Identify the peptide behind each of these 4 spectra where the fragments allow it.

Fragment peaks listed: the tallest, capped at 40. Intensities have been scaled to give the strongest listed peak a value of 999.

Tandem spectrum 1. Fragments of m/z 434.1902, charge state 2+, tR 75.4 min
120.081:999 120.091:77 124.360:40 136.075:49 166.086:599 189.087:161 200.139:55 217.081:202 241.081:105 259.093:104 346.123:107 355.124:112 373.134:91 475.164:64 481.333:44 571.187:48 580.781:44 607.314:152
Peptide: SEEENLF
Conf.: 95%
Other contenders: -
Explained peaks:
120.081 999 Imm-F
120.091 77 ?
124.360 40 ?
136.075 49 ?
166.086 599 y1
189.087 161 a2
200.139 55 ?
217.081 202 b2
241.081 105 internal-EE-H2O
259.093 104 internal-EE
346.123 107 b3
355.124 112 internal-EEN-H2O
373.134 91 internal-EEN
475.164 64 b4
481.333 44 ?
571.187 48 ?
580.781 44 ?
607.314 152 ?

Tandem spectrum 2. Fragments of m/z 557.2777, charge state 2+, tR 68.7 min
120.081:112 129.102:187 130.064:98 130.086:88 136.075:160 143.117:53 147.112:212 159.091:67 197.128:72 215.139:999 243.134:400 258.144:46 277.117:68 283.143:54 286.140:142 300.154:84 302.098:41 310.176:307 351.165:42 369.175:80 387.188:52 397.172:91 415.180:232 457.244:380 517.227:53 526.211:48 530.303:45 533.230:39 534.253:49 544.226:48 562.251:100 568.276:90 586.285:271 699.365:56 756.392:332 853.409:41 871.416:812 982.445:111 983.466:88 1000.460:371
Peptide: LEDGIEFYK
Conf.: 99%
Other contenders: -
Explained peaks:
120.081 112 Imm-F
129.102 187 y1-H2O
130.064 98 ?
130.086 88 y1-NH3
136.075 160 Imm-Y
143.117 53 ?
147.112 212 y1
159.091 67 ?
197.128 72 ?
215.139 999 a2
243.134 400 b2
258.144 46 ?
277.117 68 internal-EF
283.143 54 ?
286.140 142 internal-DGI
300.154 84 internal-GIE
302.098 41 internal-EDG
310.176 307 y2
351.165 42 ?
369.175 80 ?
387.188 52 a4
397.172 91 b4-H2O
415.180 232 b4
457.244 380 y3
517.227 53 ?
526.211 48 ?
530.303 45 ?
533.230 39 ?
534.253 49 ?
544.226 48 ?
562.251 100 ?
568.276 90 y4-H2O
586.285 271 y4
699.365 56 y5
756.392 332 y6
853.409 41 y7-H2O
871.416 812 y7
982.445 111 y8-H2O
983.466 88 ?
1000.460 371 y8

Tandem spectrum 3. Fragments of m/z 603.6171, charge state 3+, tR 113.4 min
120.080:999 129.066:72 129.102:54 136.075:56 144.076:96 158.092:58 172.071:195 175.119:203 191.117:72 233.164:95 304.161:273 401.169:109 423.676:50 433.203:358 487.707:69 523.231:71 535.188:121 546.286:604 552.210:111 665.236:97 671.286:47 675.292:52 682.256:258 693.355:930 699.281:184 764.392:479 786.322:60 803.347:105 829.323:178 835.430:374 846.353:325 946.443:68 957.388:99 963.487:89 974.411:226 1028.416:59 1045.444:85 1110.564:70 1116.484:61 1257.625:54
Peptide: [Carbamyl]-QQDHFFQAAFLEER
Conf.: 70%
Other contenders: -
Explained peaks:
120.080 999 Imm-F
129.066 72 ?
129.102 54 ?
136.075 56 ?
144.076 96 a1
158.092 58 y1-NH3
172.071 195 b1
175.119 203 y1
191.117 72 ?
233.164 95 ?
304.161 273 y2
401.169 109 ?
423.676 50 b6²⁺
433.203 358 y3
487.707 69 b7²⁺
523.231 71 b8²⁺
535.188 121 b4-NH3
546.286 604 y4
552.210 111 b4
665.236 97 ?
671.286 47 a5
675.292 52 ?
682.256 258 b5-NH3
693.355 930 y5
699.281 184 b5
764.392 479 y6
786.322 60 ?
803.347 105 ?
829.323 178 b6-NH3
835.430 374 y7
846.353 325 b6
946.443 68 ?
957.388 99 b7-NH3
963.487 89 y8
974.411 226 b7
1028.416 59 b8-NH3
1045.444 85 b8
1110.564 70 y9
1116.484 61 b9
1257.625 54 y10

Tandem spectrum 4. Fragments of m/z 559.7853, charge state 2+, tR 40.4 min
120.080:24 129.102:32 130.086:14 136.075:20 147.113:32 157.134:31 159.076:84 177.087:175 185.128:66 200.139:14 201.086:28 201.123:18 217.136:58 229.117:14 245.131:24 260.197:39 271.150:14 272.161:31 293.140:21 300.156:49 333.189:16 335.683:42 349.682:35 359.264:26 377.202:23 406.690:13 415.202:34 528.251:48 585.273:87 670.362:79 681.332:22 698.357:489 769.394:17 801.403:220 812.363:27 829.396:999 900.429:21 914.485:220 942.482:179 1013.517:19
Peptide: NRQEGLMIAS
Conf.: 99%
Other contenders: -
Explained peaks:
120.080 24 ?
129.102 32 ?
130.086 14 ?
136.075 20 ?
147.113 32 ?
157.134 31 internal-IA-CO
159.076 84 y2-H2O
177.087 175 y2
185.128 66 internal-IA
200.139 14 ?
201.086 28 ?
201.123 18 ?
217.136 58 internal-LM-CO
229.117 14 ?
245.131 24 internal-LM
260.197 39 ?
271.150 14 b2
272.161 31 y3-H2O
293.140 21 b5²⁺
300.156 49 internal-EGL
333.189 16 ?
335.683 42 ?
349.682 35 b6²⁺
359.264 26 ?
377.202 23 ?
406.690 13 b7-NH3²⁺
415.202 34 b7²⁺
528.251 48 b4
585.273 87 b5
670.362 79 a6
681.332 22 b6-NH3
698.357 489 b6
769.394 17 ?
801.403 220 a7
812.363 27 b7-NH3
829.396 999 b7
900.429 21 ?
914.485 220 a8
942.482 179 b8
1013.517 19 b9

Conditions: Sample origin: Homo sapiens. Sample conditions: material: L-PRF conditioned medium; extract: conditioned medium, 3 kDa ultrafiltration. Protein digestion was performed with trypsin. Instrument: LTQ Orbitrap Elite; fragmentation: HCD.